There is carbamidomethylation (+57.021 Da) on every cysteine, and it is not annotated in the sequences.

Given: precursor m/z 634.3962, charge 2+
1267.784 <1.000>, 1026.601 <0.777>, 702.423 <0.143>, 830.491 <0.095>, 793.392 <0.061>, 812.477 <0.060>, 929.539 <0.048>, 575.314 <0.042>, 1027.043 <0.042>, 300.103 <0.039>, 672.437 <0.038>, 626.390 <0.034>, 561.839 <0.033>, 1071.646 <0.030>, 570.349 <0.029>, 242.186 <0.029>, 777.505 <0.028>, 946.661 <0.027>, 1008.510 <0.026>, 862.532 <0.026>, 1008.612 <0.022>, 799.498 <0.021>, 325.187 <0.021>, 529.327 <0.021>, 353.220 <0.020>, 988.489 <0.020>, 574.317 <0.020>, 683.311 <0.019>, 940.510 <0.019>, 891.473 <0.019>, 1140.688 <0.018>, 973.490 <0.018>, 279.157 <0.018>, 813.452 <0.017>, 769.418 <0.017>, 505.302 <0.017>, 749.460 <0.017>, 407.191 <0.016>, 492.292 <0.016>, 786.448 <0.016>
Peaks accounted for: b2 at 242.186, PVQ internal at 325.187, y4 at 492.292, y10-NH3++ at 561.839, y10++ at 570.349, y6 at 702.423, y7-H2O at 812.477, y7-NH3 at 813.452, y7 at 830.491, y8 at 929.539, y9 at 1026.601, parent at 1267.784
Best candidate: KLPVQPILTMK - 99%
Elemental formula: C59H106N14O14S
Calculated mass: 1266.7734 Da
Mass error: +3.5 ppm
Bond coverage: 6 of 10
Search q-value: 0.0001
Neutral mass: 1266.778 Da
Order not shown by the fragments: P6-I7, L8-K11

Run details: Biological source: Phytophthora nicotianae. Recorded for this sample: material: zoospore flagella membrane fraction; time: zoospore stage; medium: V8 liquid medium, then 2% water agar for 7 days, zoospores released in water; extract: membrane-enriched (Mem-PER), SDS-PAGE gel band in-gel tryptic digest. Digestion was done with trypsin. Instrument used: timsTOF Pro.